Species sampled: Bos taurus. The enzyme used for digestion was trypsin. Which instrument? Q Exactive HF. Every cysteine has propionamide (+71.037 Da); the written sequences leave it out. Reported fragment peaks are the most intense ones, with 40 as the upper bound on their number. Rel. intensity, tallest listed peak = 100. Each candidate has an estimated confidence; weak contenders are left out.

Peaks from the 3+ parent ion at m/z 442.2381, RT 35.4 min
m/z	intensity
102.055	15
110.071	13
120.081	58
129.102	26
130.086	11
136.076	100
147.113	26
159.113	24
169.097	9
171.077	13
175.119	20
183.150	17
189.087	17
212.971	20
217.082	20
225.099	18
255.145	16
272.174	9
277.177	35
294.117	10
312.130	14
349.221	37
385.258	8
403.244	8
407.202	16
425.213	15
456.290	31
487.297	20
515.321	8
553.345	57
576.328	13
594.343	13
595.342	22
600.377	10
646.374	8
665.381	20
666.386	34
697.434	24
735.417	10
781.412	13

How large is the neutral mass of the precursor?
It comes to 1323.692 Da, via (m/z − 1.00728) × 3.

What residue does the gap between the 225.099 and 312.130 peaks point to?
Spacing 87.031 -> serine (S), residue mass 87.032.

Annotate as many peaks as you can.
imm(Y) 136.076, y5 553.345, y5++ 277.177, y4 456.290, y1 175.119, b2 225.099, b4-H2O 407.202, y2-NH3 255.145, b4 425.213, b3 312.130, imm(H) 110.071, b3-H2O 294.117, y2 272.174, int PA 169.097, y3 385.258

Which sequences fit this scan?
1) SHSIPSYPALPR - 99%

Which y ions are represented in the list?
y1, y2, y3, y4 and y5.

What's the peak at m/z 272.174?
Peak m/z 272.174 -> y2: the last 2 residues (PR), charge 1+.

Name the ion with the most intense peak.
The ion observed at m/z 136.076 is imm(Y). It represents the immonium ion of tyrosine.